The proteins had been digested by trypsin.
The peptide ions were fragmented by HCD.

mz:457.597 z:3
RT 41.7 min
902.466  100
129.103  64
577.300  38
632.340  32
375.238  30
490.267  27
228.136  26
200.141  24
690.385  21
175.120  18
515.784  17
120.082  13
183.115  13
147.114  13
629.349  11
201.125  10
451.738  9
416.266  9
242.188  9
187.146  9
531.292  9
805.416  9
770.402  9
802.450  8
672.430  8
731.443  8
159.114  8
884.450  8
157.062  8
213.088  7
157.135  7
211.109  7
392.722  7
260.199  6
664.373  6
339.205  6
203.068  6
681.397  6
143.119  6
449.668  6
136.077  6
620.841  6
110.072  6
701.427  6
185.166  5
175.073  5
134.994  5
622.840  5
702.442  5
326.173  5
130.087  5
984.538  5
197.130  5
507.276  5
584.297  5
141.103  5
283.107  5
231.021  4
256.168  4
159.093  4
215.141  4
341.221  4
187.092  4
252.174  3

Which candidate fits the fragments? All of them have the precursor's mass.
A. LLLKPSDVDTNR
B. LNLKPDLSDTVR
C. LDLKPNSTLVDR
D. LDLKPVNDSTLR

Pick B, LNLKPDLSDTVR.

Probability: 99%
What each peak is: 175.120 y1+ +R, 375.238 y3+ +TV, 490.267 y4+ +D, 577.300 y5+ +S, 690.385 y6+ +L, 805.416 y7+ +D, 902.466 y8+ +P, 451.738 y8++, 515.784 y9++ +K, 629.349 y11++ +NL, 228.136 b2+ +LN, 341.221 b3+ +L, 681.397 b6+ +KPD, 884.450 y8-H2O+, 507.276 y9-NH3++, 620.841 y11-NH3++, 211.109 b2-NH3+, 664.373 b6-NH3+, 200.141 a2+, 175.073 int. SD-CO, 183.115 int. LS-H2O, 201.125 int. LS, 203.068 int. SD, 213.088 int. PD, 242.188 int. LK, 326.173 int. PDL